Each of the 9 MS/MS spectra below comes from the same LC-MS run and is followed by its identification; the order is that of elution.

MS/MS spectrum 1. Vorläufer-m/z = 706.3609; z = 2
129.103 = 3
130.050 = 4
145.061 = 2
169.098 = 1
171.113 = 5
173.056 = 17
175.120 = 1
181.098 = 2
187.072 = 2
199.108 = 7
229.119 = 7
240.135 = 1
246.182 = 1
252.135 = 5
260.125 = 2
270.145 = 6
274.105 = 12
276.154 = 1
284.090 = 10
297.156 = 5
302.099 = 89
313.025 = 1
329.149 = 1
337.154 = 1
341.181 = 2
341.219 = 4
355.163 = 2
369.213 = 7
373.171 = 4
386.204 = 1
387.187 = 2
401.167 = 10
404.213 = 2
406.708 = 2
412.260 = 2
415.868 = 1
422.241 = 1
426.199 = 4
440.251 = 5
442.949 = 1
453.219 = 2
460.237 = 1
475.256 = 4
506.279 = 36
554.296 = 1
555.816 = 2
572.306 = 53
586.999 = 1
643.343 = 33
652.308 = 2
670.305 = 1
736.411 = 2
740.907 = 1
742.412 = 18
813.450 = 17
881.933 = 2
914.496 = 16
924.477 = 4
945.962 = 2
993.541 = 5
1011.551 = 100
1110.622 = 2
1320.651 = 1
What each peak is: y1-H2O at 129.103 | a2 at 145.061 | int(AP) at 169.098 | int(AV) at 171.113 | b2 at 173.056 | int(PT-H2O) at 181.098 | int(GE) at 187.072 | int(PT) at 199.108 | int(EV) at 229.119 | int(APA) at 240.135 | int(PTA-H2O) at 252.135 | int(PTA) at 270.145 | a3 at 274.105 | y2 at 276.154 | b3-H2O at 284.090 | int(PAQ) at 297.156 | b3 at 302.099 | int(AQE) at 329.149 | int(VPTA) at 369.213 | a4 at 373.171 | y3-H2O at 386.204 | y3-NH3 at 387.187 | b4 at 401.167 | y3 at 404.213 | int(PAQE) at 426.199 | int(PTAVA) at 440.251 | y4 at 475.256 | y10^2 at 506.279 | y5-H2O at 554.296 | y11^2 at 555.816 | y5 at 572.306 | y6 at 643.343 | b7 at 670.305 | y7 at 742.412 | y8 at 813.450 | y9 at 914.496 | y10-H2O at 993.541 | y10 at 1011.551 | y11 at 1110.622
Hits:
#1 DGEVPTAVAPAQEK	99%
Modifications: none
Monoisotopic mass: 1410.6991 Da
Precursor mass error: +5.8 ppm
Backbone bonds with an ion: 11 of 13
Source protein: Treacle protein (TCOF1, Q13428)
Protein's organism: Homo sapiens

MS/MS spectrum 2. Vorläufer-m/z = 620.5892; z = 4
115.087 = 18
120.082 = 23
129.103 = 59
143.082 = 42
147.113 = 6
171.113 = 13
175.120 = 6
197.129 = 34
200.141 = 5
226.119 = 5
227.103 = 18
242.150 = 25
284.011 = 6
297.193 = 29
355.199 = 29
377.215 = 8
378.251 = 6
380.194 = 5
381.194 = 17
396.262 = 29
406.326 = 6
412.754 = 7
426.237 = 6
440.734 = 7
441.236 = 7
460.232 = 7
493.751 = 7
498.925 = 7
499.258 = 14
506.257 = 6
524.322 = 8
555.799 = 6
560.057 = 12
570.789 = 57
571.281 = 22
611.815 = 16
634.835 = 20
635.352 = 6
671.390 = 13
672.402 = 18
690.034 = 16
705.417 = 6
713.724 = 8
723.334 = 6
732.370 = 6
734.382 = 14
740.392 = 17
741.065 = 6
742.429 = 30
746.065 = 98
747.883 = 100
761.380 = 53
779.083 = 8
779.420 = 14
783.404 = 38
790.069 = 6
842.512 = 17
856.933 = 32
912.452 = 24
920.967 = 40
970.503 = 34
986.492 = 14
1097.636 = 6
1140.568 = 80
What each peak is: a1 at 115.087 | immonium F at 120.082 | b1 at 143.082 | y1 at 175.120 | int(PQ) at 226.119 | int(PE) at 227.103 | int(PEK) at 355.199 | y3 at 377.215 | int(PGPQ) at 380.194 | y7^2 at 381.194 | int(APEK) at 426.237 | y9^2 at 493.751 | y14^3 at 498.925 | y4 at 506.257 | y11^2 at 570.789 | y12^2 at 634.835 | y19^3 at 690.034 | y14^2 at 747.883 | y7 at 761.380 | y15^2 at 783.404 | y16^2 at 856.933 | y17-NH3^2 at 912.452 | y17^2 at 920.967 | y18^2 at 970.503 | y9 at 986.492 | y11 at 1140.568
Hits:
#1 [+43.0058]-VIRKVQFAPEKPGPQPSAETTR	90%
Modifications: carbamylation on the N-terminus
Monoisotopic mass: 2478.3343 Da
Precursor mass error: -2.7 ppm
Backbone bonds with an ion: 14 of 21
Source protein: Beta-arrestin-2 (ARRB2, P32121)
Protein's organism: Homo sapiens

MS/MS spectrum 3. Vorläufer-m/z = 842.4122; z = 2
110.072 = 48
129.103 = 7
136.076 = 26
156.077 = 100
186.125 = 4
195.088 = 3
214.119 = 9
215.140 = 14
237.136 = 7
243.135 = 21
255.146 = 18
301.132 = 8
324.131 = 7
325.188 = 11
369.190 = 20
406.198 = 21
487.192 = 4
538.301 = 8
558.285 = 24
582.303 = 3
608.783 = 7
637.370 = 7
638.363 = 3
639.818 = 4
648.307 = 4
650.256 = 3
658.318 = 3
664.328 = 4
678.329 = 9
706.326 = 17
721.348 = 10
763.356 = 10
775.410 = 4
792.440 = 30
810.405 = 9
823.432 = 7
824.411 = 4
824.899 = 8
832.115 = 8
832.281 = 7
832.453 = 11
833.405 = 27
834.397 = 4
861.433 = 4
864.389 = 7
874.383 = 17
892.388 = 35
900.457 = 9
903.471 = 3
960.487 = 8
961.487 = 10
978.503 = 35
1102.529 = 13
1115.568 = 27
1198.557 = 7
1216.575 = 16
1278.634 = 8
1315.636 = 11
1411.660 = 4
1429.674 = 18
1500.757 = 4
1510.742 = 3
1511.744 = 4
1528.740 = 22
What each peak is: immonium H at 110.072 | immonium Y at 136.076 | y1 at 156.077 | int(NV-CO) at 186.125 | int(HG) at 195.088 | int(NV) at 214.119 | a2 at 215.140 | y2-H2O at 237.136 | b2 at 243.135 | y2 at 255.146 | int(YH) at 301.132 | int(HGE) at 324.131 | int(PLN) at 325.188 | y3 at 369.190 | b3 at 406.198 | int(YHGE) at 487.192 | int(PLNVN) at 538.301 | y10^2 at 558.285 | y5 at 582.303 | b10^2 at 608.783 | int(PLNVNV) at 637.370 | y11^2 at 639.818 | b11^2 at 658.318 | a5 at 678.329 | b5 at 706.326 | y12^2 at 721.348 | b6 at 763.356 | y7-NH3 at 775.410 | y7 at 792.440 | p-H2O^2 at 833.405 | a7 at 864.389 | b7-H2O at 874.383 | b7 at 892.388 | y8-H2O at 903.471 | y9-H2O at 960.487 | y9-NH3 at 961.487 | y9 at 978.503 | b9 at 1102.529 | y10 at 1115.568 | b10-H2O at 1198.557 | b10 at 1216.575 | y11 at 1278.634 | b11 at 1315.636 | b12-H2O at 1411.660 | b12 at 1429.674 | a13 at 1500.757 | b13-H2O at 1510.742 | b13-NH3 at 1511.744 | b13 at 1528.740
Hits:
#1 ELYYHGEPLNVNVH	99%
Modifications: none
Monoisotopic mass: 1682.8053 Da
Precursor mass error: +2.7 ppm
Backbone bonds with an ion: 11 of 13
Source protein: Beta-arrestin-2 (ARRB2, P32121)
Protein's organism: Homo sapiens

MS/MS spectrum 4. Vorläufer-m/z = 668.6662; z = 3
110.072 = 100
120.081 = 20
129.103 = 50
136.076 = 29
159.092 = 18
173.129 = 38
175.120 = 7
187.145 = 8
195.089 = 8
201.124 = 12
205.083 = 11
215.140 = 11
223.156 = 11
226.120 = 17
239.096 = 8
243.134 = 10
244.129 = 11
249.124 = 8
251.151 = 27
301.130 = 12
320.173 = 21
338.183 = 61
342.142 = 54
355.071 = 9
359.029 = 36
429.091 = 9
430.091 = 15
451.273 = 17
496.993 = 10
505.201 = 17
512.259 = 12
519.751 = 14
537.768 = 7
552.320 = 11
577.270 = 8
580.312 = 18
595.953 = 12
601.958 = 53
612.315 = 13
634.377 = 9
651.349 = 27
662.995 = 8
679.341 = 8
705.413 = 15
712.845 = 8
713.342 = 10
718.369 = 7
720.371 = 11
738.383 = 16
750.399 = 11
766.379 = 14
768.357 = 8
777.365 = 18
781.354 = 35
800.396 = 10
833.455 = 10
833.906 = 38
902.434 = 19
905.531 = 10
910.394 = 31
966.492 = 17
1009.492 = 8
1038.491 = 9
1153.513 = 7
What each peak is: immonium H at 110.072 | immonium Y at 136.076 | a2 at 173.129 | int(HG) at 195.089 | b2 at 201.124 | y2 at 205.083 | int(LE-CO) at 215.140 | int(LH-CO) at 223.156 | int(LE) at 243.134 | int(DK) at 244.129 | int(LH) at 251.151 | int(YH) at 301.130 | b3-H2O at 320.173 | b3 at 338.183 | y3 at 342.142 | b4 at 451.273 | y4 at 505.201 | y8^2 at 519.751 | a5 at 552.320 | y9^2 at 577.270 | b5 at 580.312 | y15^3 at 601.958 | b11^2 at 612.315 | b6 at 651.349 | p-NH3^3 at 662.995 | y12^2 at 712.845 | y12^2 M+1 at 713.342 | b7-H2O at 720.371 | b7 at 738.383 | b13^2 at 750.399 | y13-H2O^2 at 768.357 | y13^2 at 777.365 | y6 at 781.354 | b8-H2O at 833.455 | y14^2 at 833.906 | y15^2 at 902.434 | y7 at 910.394 | b9 at 966.492 | y8 at 1038.491 | y9 at 1153.513
Hits:
#1 SLHLEASLDKELYYHGE	99%
Modifications: none
Monoisotopic mass: 2002.9636 Da
Precursor mass error: +6.6 ppm
Backbone bonds with an ion: 13 of 16
Source protein: Beta-arrestin-2 (ARRB2, P32121)
Protein's organism: Homo sapiens

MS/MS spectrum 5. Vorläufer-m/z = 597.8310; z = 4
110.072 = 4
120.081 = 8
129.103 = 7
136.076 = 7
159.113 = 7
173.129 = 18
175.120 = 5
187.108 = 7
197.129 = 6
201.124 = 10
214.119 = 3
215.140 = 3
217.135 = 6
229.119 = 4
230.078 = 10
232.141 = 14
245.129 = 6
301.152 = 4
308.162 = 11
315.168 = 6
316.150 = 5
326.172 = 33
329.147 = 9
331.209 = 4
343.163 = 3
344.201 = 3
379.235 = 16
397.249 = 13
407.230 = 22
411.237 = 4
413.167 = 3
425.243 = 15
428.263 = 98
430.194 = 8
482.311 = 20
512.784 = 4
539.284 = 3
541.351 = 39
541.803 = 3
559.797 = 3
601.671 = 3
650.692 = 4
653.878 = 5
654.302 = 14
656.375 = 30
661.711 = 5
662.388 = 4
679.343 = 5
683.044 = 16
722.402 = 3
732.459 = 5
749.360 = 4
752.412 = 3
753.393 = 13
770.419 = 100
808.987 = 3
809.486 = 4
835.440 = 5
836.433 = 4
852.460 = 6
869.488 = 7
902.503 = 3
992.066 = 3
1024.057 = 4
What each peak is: immonium H at 110.072 | immonium F at 120.081 | y1 at 175.120 | a2 at 201.124 | b2 at 229.119 | y4 at 482.311 | y15^3 at 601.671 | y16^3 at 650.692 | y11^2 at 653.878 | y17^3 at 683.044 | y12^2 at 722.402 | y6 at 732.459 | y14^2 at 852.460 | y17-CH4SO^2 at 992.066 | y17^2 at 1024.057
Hits:
#1 VELPFVLM[+15.9949]HPKPHDHIPLPR	90%
Modifications: oxidation on M8
Monoisotopic mass: 2387.2936 Da
Precursor mass error: +0.5 ppm
Backbone bonds with an ion: 10 of 19
Source protein: Beta-arrestin-2 (ARRB2, P32121)
Protein's organism: Homo sapiens

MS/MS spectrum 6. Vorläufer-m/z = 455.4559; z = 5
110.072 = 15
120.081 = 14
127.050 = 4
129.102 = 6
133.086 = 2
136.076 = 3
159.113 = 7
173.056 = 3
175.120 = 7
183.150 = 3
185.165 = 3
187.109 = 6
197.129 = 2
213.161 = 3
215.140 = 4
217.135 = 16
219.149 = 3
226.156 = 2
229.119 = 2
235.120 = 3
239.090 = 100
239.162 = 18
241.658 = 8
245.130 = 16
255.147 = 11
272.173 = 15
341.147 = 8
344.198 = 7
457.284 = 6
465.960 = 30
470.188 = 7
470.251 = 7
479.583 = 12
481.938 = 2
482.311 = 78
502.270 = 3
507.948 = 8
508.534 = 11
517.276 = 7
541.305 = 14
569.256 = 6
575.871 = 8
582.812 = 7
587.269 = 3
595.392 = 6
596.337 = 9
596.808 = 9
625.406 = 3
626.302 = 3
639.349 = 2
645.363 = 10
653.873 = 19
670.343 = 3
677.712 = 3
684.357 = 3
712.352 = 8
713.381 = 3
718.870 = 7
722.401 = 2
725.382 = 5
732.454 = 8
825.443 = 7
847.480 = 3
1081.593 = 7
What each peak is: immonium H at 110.072 | immonium F at 120.081 | y1 at 175.120 | a2 at 215.140 | y4^2 at 241.658 | y2-NH3 at 255.147 | y2 at 272.173 | int(PFV) at 344.198 | int(LPFV) at 457.284 | y12^3 at 481.938 | y4 at 482.311 | y9^2 at 541.305 | y5 at 595.392 | y15^3 at 596.337 | b11^2 at 645.363 | y11^2 at 653.873 | y17^3 at 677.712 | int(PKPHDH) at 712.352 | y12^2 at 722.401 | int(PFVLMH) at 725.382 | y6 at 732.454 | y7 at 847.480 | y9 at 1081.593
Hits:
#1 ELPFVLMHPKPHDHIPLPR	99%
Modifications: none
Monoisotopic mass: 2272.2303 Da
Precursor mass error: +5.6 ppm
Backbone bonds with an ion: 12 of 18
Source protein: Beta-arrestin-2 (ARRB2, P32121)
Protein's organism: Homo sapiens

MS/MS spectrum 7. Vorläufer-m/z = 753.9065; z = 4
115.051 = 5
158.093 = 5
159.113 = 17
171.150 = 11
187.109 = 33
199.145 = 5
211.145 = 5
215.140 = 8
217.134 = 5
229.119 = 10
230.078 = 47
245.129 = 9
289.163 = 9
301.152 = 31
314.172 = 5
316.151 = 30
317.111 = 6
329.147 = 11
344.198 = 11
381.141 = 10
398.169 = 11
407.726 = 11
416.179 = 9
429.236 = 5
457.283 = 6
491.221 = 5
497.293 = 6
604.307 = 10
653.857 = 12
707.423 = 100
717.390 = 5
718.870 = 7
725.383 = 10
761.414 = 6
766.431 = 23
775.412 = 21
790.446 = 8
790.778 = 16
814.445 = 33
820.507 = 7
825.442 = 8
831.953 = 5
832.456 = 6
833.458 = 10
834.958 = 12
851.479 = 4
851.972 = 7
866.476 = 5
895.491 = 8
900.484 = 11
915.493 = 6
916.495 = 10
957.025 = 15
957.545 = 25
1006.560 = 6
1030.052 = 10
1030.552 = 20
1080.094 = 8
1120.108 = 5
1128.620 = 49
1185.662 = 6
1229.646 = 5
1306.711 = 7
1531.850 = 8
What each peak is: b2 at 115.051 | int(VS-CO) at 159.113 | int(VS) at 187.109 | int(LP) at 211.145 | int(PF-CO) at 217.134 | int(VE) at 229.119 | b3 at 230.078 | int(PF) at 245.129 | a4 at 301.152 | int(SVE) at 316.151 | b4 at 329.147 | int(PFV) at 344.198 | b5-H2O at 398.169 | b5 at 416.179 | int(SVEL) at 429.236 | int(LPFV) at 457.283 | y11^2 at 653.857 | y6 at 707.423 | int(PFVLMH) at 725.383 | y13^2 at 766.431 | y20^3 at 790.446 | y20^3 M+1 at 790.778 | y7 at 820.507 | y21^3 at 833.458 | y14^2 at 834.958 | y22^3 at 866.476 | y23^3 at 895.491 | y15^2 at 900.484 | y16^2 at 957.025 | y17^2 at 1006.560 | y18^2 at 1080.094 | y19-NH3^2 at 1120.108 | y19^2 at 1128.620 | y11 at 1306.711 | y13 at 1531.850
Hits:
#1 GGDVSVELPFVLMHPKPHDHIPLPRPQ	99%
Modifications: none
Monoisotopic mass: 3011.5804 Da
Precursor mass error: +5.5 ppm
Backbone bonds with an ion: 16 of 26
Source protein: Beta-arrestin-2 (ARRB2, P32121)
Protein's organism: Homo sapiens

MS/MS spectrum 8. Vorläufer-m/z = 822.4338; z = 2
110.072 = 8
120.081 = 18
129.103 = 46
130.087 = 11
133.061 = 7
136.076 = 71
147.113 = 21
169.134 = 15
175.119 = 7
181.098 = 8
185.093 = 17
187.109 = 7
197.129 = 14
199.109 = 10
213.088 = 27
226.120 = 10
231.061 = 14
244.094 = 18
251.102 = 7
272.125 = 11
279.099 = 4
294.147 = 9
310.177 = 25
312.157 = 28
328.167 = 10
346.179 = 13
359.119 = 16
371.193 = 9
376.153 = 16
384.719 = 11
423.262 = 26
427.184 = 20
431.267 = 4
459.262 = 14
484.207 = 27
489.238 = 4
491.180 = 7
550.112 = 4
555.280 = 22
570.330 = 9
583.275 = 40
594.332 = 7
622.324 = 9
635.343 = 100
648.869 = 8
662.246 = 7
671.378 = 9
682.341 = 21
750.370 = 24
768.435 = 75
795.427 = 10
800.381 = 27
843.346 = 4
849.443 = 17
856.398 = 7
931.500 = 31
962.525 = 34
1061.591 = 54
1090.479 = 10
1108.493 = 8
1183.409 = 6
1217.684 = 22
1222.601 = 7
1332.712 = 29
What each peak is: y1-H2O at 129.103 | y1-NH3 at 130.087 | immonium Y at 136.076 | y1 at 147.113 | int(PV-CO) at 169.134 | a2 at 185.093 | int(PV) at 197.129 | b2 at 213.088 | int(DY-CO) at 251.102 | int(VDG) at 272.125 | int(DY) at 279.099 | b3-H2O at 294.147 | b3 at 312.157 | int(VDGV) at 371.193 | int(PDY) at 376.153 | y3 at 423.262 | b4 at 427.184 | b5 at 484.207 | int(PDYL) at 489.238 | int(DPDY) at 491.180 | a6 at 555.280 | b6 at 583.275 | y5 at 635.343 | b7 at 682.341 | y6 at 750.370 | b8 at 795.427 | y7 at 849.443 | y8 at 962.525 | y9 at 1061.591 | y11 at 1217.684 | y12 at 1332.712
Hits:
#1 DPVDGVVLVDPDYLK	99%
Modifications: none
Monoisotopic mass: 1642.8454 Da
Precursor mass error: +4.6 ppm
Backbone bonds with an ion: 11 of 14
Source protein: Beta-arrestin-2 (ARRB2, P32121)
Protein's organism: Homo sapiens

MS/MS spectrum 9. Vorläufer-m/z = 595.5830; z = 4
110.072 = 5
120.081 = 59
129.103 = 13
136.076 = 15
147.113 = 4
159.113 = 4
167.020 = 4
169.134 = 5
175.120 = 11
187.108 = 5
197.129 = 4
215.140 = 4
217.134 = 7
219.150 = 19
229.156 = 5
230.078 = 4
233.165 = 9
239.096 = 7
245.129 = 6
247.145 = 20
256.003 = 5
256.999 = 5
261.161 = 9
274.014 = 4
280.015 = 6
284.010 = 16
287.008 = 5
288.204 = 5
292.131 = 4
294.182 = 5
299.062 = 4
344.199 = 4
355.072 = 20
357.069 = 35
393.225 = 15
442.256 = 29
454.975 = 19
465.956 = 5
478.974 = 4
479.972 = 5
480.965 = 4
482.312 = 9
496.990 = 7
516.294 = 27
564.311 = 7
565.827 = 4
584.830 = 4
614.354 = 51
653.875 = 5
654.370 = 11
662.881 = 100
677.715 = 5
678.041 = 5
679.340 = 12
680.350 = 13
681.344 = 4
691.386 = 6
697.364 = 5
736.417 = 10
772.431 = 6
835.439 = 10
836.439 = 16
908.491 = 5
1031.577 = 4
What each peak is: immonium F at 120.081 | immonium Y at 136.076 | int(PV-CO) at 169.134 | y1 at 175.120 | int(PV) at 197.129 | int(FP-CO) at 217.134 | a2 at 233.165 | int(FP) at 245.129 | b2 at 261.161 | int(YQ) at 292.131 | int(PPV) at 294.182 | y12^3 at 442.256 | y9^2 at 516.294 | y10^2 at 565.827 | y11^2 at 614.354 | y12-H2O^2 at 653.875 | y12-NH3^2 at 654.370 | y12^2 at 662.881 | b6-H2O at 691.386 | y13^2 at 736.417 | b8 at 908.491 | y9 at 1031.577
Hits:
#1 LFIATYQAFPPVPNPPRPPTR	90%
Modifications: none
Monoisotopic mass: 2378.2899 Da
Precursor mass error: +5.4 ppm
Backbone bonds with an ion: 7 of 20
Source protein: Beta-arrestin-2 (ARRB2, P32121)
Protein's organism: Homo sapiens

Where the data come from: Taxon: Homo sapiens. These are HCD spectra.